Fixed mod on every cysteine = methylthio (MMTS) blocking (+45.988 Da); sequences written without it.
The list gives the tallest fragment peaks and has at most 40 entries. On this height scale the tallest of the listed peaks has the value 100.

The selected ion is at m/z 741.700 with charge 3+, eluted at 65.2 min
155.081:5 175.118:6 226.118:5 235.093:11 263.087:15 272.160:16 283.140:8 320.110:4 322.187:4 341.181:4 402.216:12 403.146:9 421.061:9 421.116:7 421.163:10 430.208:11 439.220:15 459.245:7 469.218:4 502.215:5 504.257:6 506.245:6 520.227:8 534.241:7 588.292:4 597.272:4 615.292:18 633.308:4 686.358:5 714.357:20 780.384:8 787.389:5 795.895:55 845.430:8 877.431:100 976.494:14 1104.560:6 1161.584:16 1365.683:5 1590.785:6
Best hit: TGICIVPGAGFGQVPGTYHFR [0.99]
Modifications: only the fixed ones
Elemental formula: C101H151N27O26S2
Calculated monoisotopic mass: 2222.0765 Da
Share of listed intensity explained: 81%
Source protein: alanine transaminase (LOC103513332, A0A3Q0J6M8)
Protein positions: 460-480
Protein's organism: Diaphorina citri
Precursor neutral mass: 2222.078 Da
Assignments:
  175.118 y1
  322.187 y2
  459.245 y3
  780.384 y6
  877.431 y7
  439.220 y7 2+
  976.494 y8
  1104.560 y9
  1161.584 y10
  1365.683 y12
  1590.785 y15
  795.895 y15 2+
  845.430 y16 2+
  272.160 b3
  421.163 b4
  534.241 b5
  633.308 b6
  787.389 b8
  430.208 y7-H2O 2+
  403.146 b4-H2O
  615.292 b6-H2O
  506.245 a5
  155.081 int(PG)
  226.118 int(PGA)
  235.093 int(IC-CO)
  263.087 int(IC)
  283.140 int(PGAG)
  320.110 int(GIC)

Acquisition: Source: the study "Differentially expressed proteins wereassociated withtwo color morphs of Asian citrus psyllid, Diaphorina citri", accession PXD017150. This sample is of Diaphorina citri origin. For digestion, trypsin was used. Run on Q Exactive.